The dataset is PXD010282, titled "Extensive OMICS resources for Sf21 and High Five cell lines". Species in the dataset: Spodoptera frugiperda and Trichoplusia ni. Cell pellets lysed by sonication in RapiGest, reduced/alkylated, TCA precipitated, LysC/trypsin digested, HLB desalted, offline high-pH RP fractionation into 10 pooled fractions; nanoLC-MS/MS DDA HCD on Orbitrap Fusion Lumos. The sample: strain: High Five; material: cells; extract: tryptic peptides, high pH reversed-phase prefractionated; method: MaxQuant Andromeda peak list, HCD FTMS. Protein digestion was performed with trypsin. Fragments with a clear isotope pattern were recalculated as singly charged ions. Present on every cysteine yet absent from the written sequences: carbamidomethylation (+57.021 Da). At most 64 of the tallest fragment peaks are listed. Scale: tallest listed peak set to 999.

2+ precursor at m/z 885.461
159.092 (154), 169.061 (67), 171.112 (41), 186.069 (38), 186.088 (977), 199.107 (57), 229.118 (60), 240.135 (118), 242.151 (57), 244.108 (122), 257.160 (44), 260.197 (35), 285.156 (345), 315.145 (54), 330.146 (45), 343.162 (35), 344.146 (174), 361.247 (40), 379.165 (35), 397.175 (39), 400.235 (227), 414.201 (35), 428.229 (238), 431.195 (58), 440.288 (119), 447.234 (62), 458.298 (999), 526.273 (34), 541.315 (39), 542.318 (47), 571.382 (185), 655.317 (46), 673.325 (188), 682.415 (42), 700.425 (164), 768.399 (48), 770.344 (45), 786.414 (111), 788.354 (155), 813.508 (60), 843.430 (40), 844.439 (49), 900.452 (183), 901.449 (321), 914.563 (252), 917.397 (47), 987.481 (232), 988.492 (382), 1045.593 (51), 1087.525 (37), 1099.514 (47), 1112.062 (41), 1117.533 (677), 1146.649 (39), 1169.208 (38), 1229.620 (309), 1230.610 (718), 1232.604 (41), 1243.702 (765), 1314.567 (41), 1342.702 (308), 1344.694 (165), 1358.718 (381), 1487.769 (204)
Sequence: LAGWIIESGGPLENASR
How sure: 98%
Lower-ranked matches: n/a
PTMs: none
Elemental formula: C78H124N22O25
Calculated monoisotopic mass: 1768.9108 Da
Intensity explained: 19%
Protein match: Oxysterol-binding protein (LOC113493943, A0A7E5VHI8)
Protein positions: 1455-1471
Order not shown by the fragments: L1-G3, I6-E7, P11-E13, N14-R17
Fragment annotation:
159.09	Imm-W
242.15	b3
400.24	a4
428.23	b4
447.23	y4
541.32	b5
768.40	y7-H2O
786.41	y7
843.43	y8
900.45	y9
987.48	y10
1099.51	y11-NH3
1229.62	y12
1342.70	y13